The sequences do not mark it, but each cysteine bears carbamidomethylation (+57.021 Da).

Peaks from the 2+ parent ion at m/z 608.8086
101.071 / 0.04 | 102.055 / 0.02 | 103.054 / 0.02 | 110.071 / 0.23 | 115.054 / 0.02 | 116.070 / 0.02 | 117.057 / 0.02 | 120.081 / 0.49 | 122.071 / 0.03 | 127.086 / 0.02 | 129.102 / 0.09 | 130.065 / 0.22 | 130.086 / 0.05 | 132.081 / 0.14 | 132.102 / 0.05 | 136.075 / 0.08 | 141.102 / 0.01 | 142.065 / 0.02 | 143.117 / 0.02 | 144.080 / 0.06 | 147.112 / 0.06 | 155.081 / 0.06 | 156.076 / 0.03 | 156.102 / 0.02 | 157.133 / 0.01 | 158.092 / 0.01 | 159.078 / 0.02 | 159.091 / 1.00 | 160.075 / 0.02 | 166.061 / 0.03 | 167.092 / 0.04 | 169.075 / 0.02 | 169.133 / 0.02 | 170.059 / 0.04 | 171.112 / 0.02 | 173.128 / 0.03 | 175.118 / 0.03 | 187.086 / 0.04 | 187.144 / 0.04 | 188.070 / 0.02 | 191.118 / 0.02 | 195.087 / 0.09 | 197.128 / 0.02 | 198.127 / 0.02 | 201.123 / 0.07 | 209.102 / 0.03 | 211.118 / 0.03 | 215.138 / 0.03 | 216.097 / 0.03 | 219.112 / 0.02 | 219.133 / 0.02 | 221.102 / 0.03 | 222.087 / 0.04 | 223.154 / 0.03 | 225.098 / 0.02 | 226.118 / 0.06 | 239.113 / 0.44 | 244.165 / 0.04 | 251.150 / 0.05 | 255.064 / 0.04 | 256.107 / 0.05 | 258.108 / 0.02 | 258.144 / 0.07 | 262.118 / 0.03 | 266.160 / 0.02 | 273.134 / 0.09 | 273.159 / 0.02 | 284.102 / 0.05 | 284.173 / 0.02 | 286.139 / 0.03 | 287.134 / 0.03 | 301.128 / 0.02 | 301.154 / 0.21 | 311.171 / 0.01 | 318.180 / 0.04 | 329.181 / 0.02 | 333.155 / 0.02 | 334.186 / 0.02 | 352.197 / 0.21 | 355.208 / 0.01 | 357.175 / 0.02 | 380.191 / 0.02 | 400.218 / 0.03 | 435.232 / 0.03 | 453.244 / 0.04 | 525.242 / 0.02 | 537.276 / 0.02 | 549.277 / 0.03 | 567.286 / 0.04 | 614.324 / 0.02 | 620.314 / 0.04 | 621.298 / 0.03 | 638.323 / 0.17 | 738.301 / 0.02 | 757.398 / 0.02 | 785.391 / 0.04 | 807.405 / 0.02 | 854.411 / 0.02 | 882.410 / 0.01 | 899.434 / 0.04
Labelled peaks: W immonium 159.091; F immonium 120.081; b2 239.113; H immonium 110.071; b3 352.197; b6 638.323; int. NW-CO 273.134; y1 132.102; int. HI 251.150; y2 318.180; b5 567.286; b7 785.391; int. IT-CO 187.144; b4 453.244; b6-H2O 620.314; b8 899.434; b2-H2O 221.102; int. ITNA 400.218; int. TN 216.097; int. HI-CO 223.154; int. FN 262.118; b6-NH3 621.298; a2 211.118; int. IT 215.138; int. TNA 287.134; b5-H2O 549.277; b4-H2O 435.232; b3-H2O 334.186; int. ITN 329.181; a7 757.398; int. IT-H2O 197.128; int. NW 301.128; int. AF-CO 191.118; int. AF 219.112; int. NAF 333.155; int. ITN-H2O 311.171; b8-NH3 882.410
Suggested sequence: THITNAFNWL
P(correct): 0.99
Could also be: none found
PTMs: none
Elemental formula: C57H81N15O15
Precursor mass error: -0.8 ppm
Intensity explained: 59%
Backbone bonds with an ion: 8 of 9
Measured neutral mass: 1215.603 Da
Termini: one end was not made by the enzyme

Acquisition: The sample was sourced from Rattus norvegicus. Conditions of this sample: method: nanoLC-MS/MS, data-dependent acquisition, label-free. The sample was digested using trypsin.